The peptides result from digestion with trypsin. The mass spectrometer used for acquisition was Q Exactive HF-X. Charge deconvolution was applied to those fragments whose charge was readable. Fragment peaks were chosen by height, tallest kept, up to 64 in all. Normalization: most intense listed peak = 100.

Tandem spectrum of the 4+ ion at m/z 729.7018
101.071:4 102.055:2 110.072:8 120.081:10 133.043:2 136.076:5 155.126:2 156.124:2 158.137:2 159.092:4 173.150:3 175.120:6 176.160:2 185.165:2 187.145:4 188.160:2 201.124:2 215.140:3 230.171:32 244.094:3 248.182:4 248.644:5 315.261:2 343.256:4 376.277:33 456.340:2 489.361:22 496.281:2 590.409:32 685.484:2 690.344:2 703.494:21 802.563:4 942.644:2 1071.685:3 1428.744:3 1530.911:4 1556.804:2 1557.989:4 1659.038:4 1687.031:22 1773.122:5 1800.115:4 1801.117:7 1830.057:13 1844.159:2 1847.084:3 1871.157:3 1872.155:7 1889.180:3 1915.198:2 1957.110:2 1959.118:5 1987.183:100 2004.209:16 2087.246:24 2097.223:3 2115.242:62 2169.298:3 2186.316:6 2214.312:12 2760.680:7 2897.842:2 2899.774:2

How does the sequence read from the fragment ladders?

Precursor m/z = 729.7018, charge = 4+, neutral mass = 2914.778 Da.

The y series is read from the C-terminus and starts from water plus a proton (19.018):
y1 376.277: +357.259 = K(+229.16)
y2 489.361: +113.084 = L/I
y3 590.409: +101.048 = T
y4 703.494: +113.085 = L/I
y5 802.563: +99.069 = V
End of the y ladder to MH+: 2113.22 = a gap, left open

Here is the b series, read from the N-terminus and starting from a proton (1.007):
b1 343.256: +342.249 = L/I with the terminal +229.16
b2 456.340: +113.084 = L/I
b4 942.644: +486.304 = a gap consistent with E + K(+229.16)
b5 1071.685: +129.041 = E
b7 1557.989: +486.304 = a gap consistent with E + K(+229.16)
b8 1687.031: +129.042 = E
b9 1800.115: +113.084 = L/I
b10 1871.157: +71.042 = A

Joining the ladders at b 1871.157 and y 802.563: 243.07 = a gap consistent with D + Q, or E + N

The steps fix (+229.16)-LL[486.304 Da]E[486.304 Da]ELA[243.07 Da]VLTLK(+229.16), where a mass stands for residues that they leave open. Read L as L or I.

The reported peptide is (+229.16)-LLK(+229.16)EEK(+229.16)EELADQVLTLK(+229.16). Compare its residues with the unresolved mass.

- K(+229.16)E: calculated 486.300, observed 486.304
- K(+229.16)E: calculated 486.300, observed 486.304
- DQ: calculated 243.086, observed 243.07
Total: 2914.777 Da calculated, 2914.778 Da from the precursor.

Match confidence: 99%
Fragment assignments: 376.277 (y1), 230.171 (tag ion), 590.409 (y3), 489.361 (y2), 1687.031 (b8), 703.494 (y4), 1801.117 (b9 M+1), 343.256 (b1), 1659.038 (a8), 1800.115 (b9), 1557.989 (b7), 101.071 (immonium Q), 802.563 (y5), 1871.157 (b10), 2097.223 (b12-NH3), 1071.685 (b5), 315.261 (a1), 102.055 (immonium E), 942.644 (b4), 456.340 (b2), 685.484 (y4-H2O)